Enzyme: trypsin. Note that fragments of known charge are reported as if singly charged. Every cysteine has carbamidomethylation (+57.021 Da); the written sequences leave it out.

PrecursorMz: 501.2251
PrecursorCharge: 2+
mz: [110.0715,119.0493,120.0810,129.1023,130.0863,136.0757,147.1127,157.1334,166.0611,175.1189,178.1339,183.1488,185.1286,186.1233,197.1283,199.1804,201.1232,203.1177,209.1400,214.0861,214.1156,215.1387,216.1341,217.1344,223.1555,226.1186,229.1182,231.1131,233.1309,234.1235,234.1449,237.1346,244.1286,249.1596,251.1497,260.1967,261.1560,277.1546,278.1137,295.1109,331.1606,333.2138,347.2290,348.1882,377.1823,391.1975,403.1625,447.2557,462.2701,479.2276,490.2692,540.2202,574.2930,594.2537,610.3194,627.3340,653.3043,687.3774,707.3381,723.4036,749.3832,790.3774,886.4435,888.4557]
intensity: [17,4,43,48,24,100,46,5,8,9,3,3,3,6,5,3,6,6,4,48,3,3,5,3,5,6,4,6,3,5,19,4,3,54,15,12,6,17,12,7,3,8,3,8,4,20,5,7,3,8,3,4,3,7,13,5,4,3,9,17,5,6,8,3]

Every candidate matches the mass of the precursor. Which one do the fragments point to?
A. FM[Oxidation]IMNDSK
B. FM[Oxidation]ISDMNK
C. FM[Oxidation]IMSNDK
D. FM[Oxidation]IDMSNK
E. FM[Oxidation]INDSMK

Answer: D

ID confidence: 0.99
Peak assignments: [(129.1023, "y1-18"), (147.1127, "y1"), (120.0810, "immonium F"), (130.0863, "y1-17"), (707.3381, "y6"), (479.2276, "y4"), (348.1882, "y3"), (295.1109, "b2"), (594.2537, "y5"), (261.1560, "y2"), (231.1131, "y4-18^2"), (790.3774, "y7-64"), (331.1606, "y3-17"), (244.1286, "y2-17")]